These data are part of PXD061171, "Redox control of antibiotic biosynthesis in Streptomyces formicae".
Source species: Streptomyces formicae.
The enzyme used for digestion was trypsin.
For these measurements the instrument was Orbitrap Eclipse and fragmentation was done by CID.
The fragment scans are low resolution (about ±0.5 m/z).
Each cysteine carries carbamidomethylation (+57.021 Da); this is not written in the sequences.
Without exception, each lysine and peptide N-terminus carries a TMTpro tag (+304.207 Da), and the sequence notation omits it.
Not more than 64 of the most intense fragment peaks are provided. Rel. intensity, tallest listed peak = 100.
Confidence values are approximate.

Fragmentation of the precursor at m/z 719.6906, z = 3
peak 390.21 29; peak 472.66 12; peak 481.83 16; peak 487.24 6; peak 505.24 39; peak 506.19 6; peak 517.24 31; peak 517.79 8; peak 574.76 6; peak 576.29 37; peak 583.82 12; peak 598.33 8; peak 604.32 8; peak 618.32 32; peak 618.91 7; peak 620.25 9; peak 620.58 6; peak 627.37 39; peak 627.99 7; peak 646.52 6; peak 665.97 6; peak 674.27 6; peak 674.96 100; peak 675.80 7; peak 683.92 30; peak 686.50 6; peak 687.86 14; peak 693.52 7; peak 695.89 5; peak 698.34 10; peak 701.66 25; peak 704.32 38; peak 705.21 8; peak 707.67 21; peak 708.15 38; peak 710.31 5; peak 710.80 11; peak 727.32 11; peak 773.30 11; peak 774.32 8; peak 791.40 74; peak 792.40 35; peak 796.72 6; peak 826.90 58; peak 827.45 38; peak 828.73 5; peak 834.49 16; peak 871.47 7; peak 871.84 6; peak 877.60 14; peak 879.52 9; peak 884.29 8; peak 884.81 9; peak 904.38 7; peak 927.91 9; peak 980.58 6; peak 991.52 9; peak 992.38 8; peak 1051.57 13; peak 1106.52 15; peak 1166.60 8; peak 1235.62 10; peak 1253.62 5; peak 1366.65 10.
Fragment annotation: 390.21 y3; 505.24 y4; 506.19 y4 iso1; 574.76 b9-H2O++; 576.29 y5; 583.82 b9++; 618.32 b10-H2O++; 627.37 b10++; 704.32 y6; 705.21 y6 iso1; 727.32 b12++; 773.30 y7-H2O; 791.40 y7; 826.90 b14++; 879.52 b6; 884.81 b15++; 904.38 y8; 927.91 b16++; 980.58 b7; 991.52 y9; 1051.57 b8; 1106.52 y10; 1166.60 b9; 1235.62 b10-H2O; 1253.62 b10; 1366.65 b11
Proposed peptide: TTLGDSTADSLSQADSQR [0.99]
Modifications: only the fixed ones; Elemental formula: C80[13C]7H146N24[15N]2O37; Calculated mass: 2156.0518 Da; Precursor mass error: -0.8 ppm; Explained intensity: 48%; Bond coverage: 11 of 17; Source protein: UPF0182 protein KY5_5326 (KY5_5326, A0A291QFT9); Location: 608-625; Order taken from the database: T1-S6, Q17-R18